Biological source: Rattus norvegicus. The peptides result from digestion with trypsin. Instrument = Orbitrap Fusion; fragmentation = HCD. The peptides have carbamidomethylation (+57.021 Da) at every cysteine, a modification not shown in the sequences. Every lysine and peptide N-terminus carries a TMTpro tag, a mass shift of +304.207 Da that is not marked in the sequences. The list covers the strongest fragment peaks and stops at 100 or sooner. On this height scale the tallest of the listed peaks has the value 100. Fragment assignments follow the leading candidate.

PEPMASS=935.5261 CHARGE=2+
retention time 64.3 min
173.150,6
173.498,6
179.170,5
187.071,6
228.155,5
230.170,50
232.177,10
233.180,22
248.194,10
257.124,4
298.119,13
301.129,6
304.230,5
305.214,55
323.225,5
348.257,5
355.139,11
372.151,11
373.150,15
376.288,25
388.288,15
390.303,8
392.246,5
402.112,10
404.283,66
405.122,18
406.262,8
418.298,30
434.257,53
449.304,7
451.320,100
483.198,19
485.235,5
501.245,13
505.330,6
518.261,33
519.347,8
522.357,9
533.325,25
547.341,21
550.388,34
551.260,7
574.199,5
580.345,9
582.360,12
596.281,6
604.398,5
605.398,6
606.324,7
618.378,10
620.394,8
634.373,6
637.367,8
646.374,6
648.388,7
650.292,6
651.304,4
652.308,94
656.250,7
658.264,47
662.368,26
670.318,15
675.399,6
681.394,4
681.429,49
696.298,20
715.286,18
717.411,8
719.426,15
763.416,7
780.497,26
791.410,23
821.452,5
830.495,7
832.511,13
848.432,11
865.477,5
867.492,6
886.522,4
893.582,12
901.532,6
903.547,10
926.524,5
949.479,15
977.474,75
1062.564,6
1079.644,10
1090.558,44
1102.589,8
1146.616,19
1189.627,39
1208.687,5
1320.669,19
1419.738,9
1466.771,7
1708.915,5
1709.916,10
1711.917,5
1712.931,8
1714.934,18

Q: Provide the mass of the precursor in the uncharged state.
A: Applying (m/z − 1.00728) × 2 yields 1869.038 Da.

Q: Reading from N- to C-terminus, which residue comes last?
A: The residue is lysine (K).

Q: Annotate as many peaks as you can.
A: 451.320 y1, 550.388 y2, 681.429 y3, 780.497 y4, 893.582 y5, 1079.644 y7, 1208.687 y8, 1466.771 y10, 404.283 b1, 533.325 b2, 662.368 b3, 791.410 b4, 848.432 b5, 977.474 b6, 1090.558 b7, 1189.627 b8, 1320.669 b9, 1419.738 b10, 376.288 a1, 505.330 a2, 634.373 a3, 763.416 a4, 949.479 a6, 1062.564 a7, 926.524 precursor-H2O++, 305.214 tag ion

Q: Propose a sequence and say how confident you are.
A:
  VEEEGEIVMVK 0.99

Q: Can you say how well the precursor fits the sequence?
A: Theoretical m/z 935.5280; mass error -2.0 ppm.

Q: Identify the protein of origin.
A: Rap guanine nucleotide exchange factor 2 (Rapgef2, F1M386), residues 245 to 255.

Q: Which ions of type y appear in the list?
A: y1, y2, y3, y4, y5, y7, y8 and y10.

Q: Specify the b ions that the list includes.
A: b1, b2, b3, b4, b5, b6, b7, b8, b9 and b10.